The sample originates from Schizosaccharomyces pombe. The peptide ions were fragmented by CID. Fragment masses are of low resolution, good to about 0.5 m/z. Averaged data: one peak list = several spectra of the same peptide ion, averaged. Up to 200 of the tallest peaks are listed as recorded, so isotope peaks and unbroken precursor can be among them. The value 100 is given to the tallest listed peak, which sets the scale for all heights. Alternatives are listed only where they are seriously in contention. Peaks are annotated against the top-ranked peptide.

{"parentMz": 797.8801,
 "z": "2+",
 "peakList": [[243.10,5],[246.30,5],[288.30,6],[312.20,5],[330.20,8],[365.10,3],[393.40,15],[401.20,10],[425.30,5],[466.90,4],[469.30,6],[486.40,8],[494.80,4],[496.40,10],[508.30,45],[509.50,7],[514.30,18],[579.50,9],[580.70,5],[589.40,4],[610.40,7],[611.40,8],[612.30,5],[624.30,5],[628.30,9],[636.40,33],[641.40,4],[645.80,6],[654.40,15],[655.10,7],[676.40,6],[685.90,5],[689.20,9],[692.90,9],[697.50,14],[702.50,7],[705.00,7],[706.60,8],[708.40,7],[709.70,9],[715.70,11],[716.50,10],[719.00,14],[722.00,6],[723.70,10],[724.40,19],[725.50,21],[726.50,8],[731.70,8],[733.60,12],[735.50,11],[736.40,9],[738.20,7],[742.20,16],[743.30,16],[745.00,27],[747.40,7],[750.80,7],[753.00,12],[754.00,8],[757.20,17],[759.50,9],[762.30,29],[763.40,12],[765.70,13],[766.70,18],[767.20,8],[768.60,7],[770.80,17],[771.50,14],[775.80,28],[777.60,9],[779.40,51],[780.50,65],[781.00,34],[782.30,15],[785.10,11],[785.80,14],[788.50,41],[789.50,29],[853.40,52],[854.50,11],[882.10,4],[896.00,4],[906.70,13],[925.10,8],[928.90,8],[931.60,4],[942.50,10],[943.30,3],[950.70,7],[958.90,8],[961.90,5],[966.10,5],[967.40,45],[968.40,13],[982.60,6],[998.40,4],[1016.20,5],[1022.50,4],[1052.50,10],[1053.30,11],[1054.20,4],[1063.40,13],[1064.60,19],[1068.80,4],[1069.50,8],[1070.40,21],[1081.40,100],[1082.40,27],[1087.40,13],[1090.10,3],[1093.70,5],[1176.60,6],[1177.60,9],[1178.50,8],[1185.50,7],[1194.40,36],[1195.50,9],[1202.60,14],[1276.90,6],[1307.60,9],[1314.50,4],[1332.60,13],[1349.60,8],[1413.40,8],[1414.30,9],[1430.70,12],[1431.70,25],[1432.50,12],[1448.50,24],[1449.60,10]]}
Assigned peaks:
m/z 246.30: y2
m/z 401.20: b4
m/z 508.30: y4
m/z 514.30: b5
m/z 610.40: b6-H2O
m/z 611.40: b6-NH3
m/z 628.30: b6
m/z 636.40: y6
m/z 654.40: y12++
m/z 719.00: y13++
m/z 724.40: b7-H2O
m/z 782.30: b8-NH3
m/z 788.50: precursor-H2O++
m/z 853.40: y8
m/z 854.50: y8 13C
m/z 967.40: y9
m/z 968.40: y9 13C
m/z 998.40: b10-H2O
m/z 1069.50: b11-H2O
m/z 1070.40: b11-NH3
m/z 1081.40: y10
m/z 1082.40: y10 13C
m/z 1087.40: b11
m/z 1176.60: y11-H2O
m/z 1185.50: b12-NH3
m/z 1194.40: y11
m/z 1195.50: y11 13C
m/z 1202.60: b12
m/z 1307.60: y12
m/z 1332.60: b13-NH3
m/z 1349.60: b13
m/z 1430.70: b14-H2O
m/z 1431.70: b14-NH3
m/z 1432.50: b14-NH3 13C
m/z 1448.50: b14
m/z 1449.60: b14 13C
Potential peptides: {"ASELLNNGC(+57.02)GADFVK": "99%"}
Protein match: Phosphoacetylglucosamine mutase 1 (SPAC13C5.05c, Q09687) | Protein positions: 230-244 | Order not fixed by the main ion series: A1-S2, G8-C9, G10-A11